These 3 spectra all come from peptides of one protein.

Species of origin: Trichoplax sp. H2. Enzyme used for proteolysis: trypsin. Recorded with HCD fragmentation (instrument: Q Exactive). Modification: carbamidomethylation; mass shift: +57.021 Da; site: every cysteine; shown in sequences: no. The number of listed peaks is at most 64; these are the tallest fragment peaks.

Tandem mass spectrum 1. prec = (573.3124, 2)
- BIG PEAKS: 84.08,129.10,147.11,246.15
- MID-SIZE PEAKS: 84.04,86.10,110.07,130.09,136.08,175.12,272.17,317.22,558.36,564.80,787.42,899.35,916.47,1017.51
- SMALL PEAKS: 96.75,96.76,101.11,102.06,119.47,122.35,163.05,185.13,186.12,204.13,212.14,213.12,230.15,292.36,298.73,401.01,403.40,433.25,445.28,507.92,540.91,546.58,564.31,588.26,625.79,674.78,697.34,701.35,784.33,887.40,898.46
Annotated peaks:
- 84.04: imm E-H2O
- 84.08: imm K-NH3
- 86.10: imm L/I
- 101.11: a1
- 102.06: imm E
- 129.10: y1-H2O
- 130.09: y1-NH3
- 147.11: y1
- 212.14: b2-H2O
- 213.12: b2-NH3
- 230.15: b2
- 317.22: y3
- 445.28: y4
- 558.36: y5
- 564.31: precursor-H2O(2+)
- 564.80: precursor-NH3(2+)
- 588.26: b5
- 701.35: b6
- 787.42: y7
- 898.46: y8-H2O
- 916.47: y8
- 1017.51: y9
Best candidate: KTENDIQGLK
Reliability: near certain
Not ruled out: -

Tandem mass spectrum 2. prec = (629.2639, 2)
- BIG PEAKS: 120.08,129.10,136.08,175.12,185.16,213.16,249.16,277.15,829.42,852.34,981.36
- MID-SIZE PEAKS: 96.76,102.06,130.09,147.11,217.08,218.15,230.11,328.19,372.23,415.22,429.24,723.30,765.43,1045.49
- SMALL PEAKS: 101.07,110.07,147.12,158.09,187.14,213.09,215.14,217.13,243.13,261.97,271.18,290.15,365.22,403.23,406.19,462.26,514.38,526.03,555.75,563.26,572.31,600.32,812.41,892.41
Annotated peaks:
- 102.06: imm E
- 136.08: imm Y
- 158.09: y1-NH3
- 175.12: y1
- 215.14: internal LE-CO
- 243.13: internal LE
- 249.16: a2
- 277.15: b2
- 290.15: y2
- 403.23: y3
- 406.19: b3
- 563.26: y4
- 723.30: y5
- 852.34: y6
- 981.36: y7
Best candidate: YLEECCLDR
Reliability: near certain
Not ruled out: -
Probable second peptide in the scan: IVDTPM(+15.99)VNPGAK/2 at m/z 629.33, with y1 147.11, b2 213.16, y2 218.15, b3 328.19, y4 372.23, b4 429.24, y8 829.42

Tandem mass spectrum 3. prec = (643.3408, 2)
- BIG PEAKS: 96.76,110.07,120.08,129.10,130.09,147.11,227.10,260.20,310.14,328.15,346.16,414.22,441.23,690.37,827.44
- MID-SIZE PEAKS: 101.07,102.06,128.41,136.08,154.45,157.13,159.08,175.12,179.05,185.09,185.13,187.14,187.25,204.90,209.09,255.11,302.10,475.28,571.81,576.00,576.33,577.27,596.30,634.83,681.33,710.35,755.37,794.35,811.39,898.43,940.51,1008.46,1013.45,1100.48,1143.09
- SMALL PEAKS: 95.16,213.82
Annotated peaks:
- 101.07: imm Q
- 110.07: imm H
- 129.10: y1-H2O
- 130.09: y1-NH3
- 147.11: y1
- 227.10: b2-H2O
- 260.20: y2
- 328.15: b3-H2O
- 346.16: b3
- 414.22: y7(2+)
- 441.23: b4-H2O
- 475.28: y4
- 571.81: y10(2+)
- 576.33: y5
- 596.30: b5
- 634.83: precursor-NH3(2+)
- 690.37: y6
- 710.35: b6
- 811.39: b7
- 827.44: y7
- 898.43: b8
- 940.51: y8
Best candidate: (+42.01)-TTTIHNTSQLK
Reliability: near certain
Not ruled out: -

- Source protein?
  PH domain-containing protein (TRIADDRAFT_61339, B3SAQ2, Trichoplax adhaerens).

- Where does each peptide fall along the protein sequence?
  TTTIHNTSQLK (2-12), YLEECCLDR (81-89), KTENDIQGLK (525-534).

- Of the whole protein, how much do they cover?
  Coverage = 30/586 residues = 5%.